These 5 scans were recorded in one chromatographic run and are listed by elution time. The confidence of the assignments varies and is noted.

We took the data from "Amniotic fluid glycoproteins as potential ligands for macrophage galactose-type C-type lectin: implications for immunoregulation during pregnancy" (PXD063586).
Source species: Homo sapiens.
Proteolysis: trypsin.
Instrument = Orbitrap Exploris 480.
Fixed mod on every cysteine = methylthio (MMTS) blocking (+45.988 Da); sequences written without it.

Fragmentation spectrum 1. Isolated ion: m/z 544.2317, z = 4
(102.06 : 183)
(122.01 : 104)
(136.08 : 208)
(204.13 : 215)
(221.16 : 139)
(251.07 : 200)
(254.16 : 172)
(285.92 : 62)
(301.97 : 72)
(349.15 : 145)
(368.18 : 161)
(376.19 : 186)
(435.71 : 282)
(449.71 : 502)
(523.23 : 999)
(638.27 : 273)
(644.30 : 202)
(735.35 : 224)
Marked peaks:
204.13: y2
376.19: y4
638.27: y6
254.16: b2
735.35: b7
368.18: b7++
449.71: b8++
523.23: b9++
349.15: b9+++
644.30: b11++
136.08: imm Y
Leading candidate: RPHETGGYM(ox)LECVCLGN(deam)GK picked at isotope +1
Match probability: 75%

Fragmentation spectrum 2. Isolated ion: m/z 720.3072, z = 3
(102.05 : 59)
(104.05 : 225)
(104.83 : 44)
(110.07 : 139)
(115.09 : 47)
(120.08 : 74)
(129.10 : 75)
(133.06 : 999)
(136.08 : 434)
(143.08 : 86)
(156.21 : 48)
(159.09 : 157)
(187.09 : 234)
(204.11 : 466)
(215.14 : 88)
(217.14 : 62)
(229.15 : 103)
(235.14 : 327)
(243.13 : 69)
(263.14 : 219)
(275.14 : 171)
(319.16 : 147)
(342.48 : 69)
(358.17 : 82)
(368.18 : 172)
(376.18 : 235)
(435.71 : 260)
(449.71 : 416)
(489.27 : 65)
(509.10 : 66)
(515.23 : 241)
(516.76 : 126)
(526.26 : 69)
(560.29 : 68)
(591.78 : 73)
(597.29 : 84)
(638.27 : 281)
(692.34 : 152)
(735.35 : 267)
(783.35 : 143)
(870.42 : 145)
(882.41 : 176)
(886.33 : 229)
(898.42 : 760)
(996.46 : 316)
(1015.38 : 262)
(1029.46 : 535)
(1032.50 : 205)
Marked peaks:
319.16: y3
376.18: y4
489.27: y5
886.33: y8
1015.38: y9
735.35: b7
368.18: b7++
898.42: b8
449.71: b8++
1029.46: b9
515.23: b9++
129.10: y1-H2O
358.17: y4-H2O
870.42: a8
243.13: internal LE
104.05: imm M
110.07: imm H
136.08: imm Y
Leading candidate: RPHETGGYMLECVCLGN(deam)GK picked at isotope +2
Match probability: 35%

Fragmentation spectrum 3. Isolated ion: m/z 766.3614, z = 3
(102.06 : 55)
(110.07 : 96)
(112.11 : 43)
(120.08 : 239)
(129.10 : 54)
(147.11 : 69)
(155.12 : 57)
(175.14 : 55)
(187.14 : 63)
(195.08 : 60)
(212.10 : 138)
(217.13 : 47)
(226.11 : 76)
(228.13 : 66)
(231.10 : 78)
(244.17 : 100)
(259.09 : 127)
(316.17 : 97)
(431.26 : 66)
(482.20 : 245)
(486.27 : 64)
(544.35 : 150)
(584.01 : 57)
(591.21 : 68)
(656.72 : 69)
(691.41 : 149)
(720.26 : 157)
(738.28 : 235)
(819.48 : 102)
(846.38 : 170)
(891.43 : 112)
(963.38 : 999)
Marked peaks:
147.11: y1
244.17: y2
738.28: y6
963.38: y8
482.20: y8++
259.09: b2
891.43: b8
129.10: y1-H2O
102.06: a1
231.10: a2
228.13: internal VQ
316.17: internal PFA
120.08: imm F
Leading candidate: EEFPFALGVQTLPQTCDEPK picked at isotope +2
Match probability: 90%
Elemental formula: C102H155N23O33S2

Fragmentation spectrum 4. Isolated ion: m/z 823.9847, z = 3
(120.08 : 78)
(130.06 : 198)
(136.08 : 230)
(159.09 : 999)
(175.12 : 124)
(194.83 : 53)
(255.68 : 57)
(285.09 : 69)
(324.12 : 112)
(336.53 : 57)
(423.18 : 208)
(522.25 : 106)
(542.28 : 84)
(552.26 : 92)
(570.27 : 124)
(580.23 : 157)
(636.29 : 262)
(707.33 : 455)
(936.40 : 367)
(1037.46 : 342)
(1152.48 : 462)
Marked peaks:
175.12: y1
324.12: y2
423.18: y3
522.25: y4
636.29: y5
707.33: y6
936.40: y8
1037.46: y9
1152.48: y10
570.27: b6-H2O
136.08: imm Y
159.09: imm W
Leading candidate: GSWGTVCDDYWDTNDANVVCR picked at isotope +2
Match probability: 90%
Elemental formula: C102H146N28O36S4

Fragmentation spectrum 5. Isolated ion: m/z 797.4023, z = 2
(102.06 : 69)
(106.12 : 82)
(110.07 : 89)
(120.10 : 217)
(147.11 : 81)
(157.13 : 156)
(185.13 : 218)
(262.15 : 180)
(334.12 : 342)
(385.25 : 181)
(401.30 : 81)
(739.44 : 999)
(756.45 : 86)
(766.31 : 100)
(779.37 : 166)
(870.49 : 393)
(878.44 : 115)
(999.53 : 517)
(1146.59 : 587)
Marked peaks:
385.25: y3
739.44: y7
870.49: y8
999.53: y9
1146.59: y10
185.13: b2
334.12: b3
157.13: a2
102.06: imm E
Leading candidate: ALCLFEMPTGVPLR picked at isotope +1
Match probability: 99%
Elemental formula: C71H117N17O18S3